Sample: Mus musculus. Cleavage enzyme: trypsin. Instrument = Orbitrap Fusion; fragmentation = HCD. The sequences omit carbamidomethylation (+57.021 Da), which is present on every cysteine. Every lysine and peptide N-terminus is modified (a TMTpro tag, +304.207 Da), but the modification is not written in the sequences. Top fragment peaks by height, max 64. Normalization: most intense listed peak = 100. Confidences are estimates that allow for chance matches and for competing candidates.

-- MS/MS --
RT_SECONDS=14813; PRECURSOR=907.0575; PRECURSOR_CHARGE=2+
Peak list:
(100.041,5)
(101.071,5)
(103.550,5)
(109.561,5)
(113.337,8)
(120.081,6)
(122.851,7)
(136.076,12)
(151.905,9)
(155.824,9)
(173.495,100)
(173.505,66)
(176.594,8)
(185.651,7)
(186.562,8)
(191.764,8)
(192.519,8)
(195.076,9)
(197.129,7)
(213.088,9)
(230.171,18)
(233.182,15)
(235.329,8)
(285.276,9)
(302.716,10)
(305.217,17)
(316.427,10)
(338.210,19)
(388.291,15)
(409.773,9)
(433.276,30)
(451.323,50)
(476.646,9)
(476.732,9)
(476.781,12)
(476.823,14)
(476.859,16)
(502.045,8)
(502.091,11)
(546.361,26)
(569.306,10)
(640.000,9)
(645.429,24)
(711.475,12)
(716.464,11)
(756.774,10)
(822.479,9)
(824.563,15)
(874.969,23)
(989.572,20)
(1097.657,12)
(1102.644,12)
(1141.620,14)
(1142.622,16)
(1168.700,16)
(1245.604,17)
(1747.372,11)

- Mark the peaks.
  101.071,imm Q
120.081,imm F
305.217,whole tag
433.276,b(1)
451.323,y(1)
546.361,b(2)
645.429,b(3)
711.475,y(3)
716.464,b(4)
824.563,y(4)
989.572,b(7)
1097.657,y(7)
1102.644,b(8)
1168.700,y(8)

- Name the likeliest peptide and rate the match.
  QIVAGTN[Deamidated]LFIK 0.98